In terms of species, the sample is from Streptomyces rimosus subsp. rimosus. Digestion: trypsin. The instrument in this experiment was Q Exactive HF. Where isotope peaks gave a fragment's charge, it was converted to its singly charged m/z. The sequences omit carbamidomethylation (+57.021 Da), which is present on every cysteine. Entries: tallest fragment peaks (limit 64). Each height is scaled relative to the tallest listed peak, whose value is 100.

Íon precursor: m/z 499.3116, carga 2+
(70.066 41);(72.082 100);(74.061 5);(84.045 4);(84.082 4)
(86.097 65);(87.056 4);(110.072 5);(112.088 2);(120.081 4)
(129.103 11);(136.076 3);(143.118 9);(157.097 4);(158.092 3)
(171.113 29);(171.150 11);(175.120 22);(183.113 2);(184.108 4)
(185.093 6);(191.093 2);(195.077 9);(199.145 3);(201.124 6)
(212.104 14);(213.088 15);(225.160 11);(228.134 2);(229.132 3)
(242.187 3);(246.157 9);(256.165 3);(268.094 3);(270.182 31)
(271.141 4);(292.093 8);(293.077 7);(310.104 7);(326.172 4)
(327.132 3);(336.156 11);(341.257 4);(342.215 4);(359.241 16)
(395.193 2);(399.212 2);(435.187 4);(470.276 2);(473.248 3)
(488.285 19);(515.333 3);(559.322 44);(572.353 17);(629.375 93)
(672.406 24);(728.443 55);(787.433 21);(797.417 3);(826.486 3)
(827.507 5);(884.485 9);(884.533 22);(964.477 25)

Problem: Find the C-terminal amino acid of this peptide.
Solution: Arginine, written R.

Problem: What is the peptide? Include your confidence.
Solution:
1. IGVVGGGVIAR (prob. 0.99)

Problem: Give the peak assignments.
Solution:
ion	m/z
y1	175.120
y2	246.157
y3	359.241
y5	515.333
y6	572.353
y7	629.375
y8	728.443
y9	827.507
y10	884.533
b2	171.113
b3	270.182
y1-NH3	158.092
y2-NH3	229.132
y3-NH3	342.215
a2	143.118
a3	242.187
int. GV-CO	129.103
int. GV	157.097
int. VV-CO	171.150
int. VV	199.145
int. GVV	256.165
int. VGGG	271.141
immonium V	72.082
immonium L/I	86.097
immonium R-NH3	112.088

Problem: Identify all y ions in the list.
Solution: y1, y2, y3, y5, y6, y7, y8, y9 and y10.

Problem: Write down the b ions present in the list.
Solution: b2 and b3.

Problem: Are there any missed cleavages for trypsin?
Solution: No site was missed.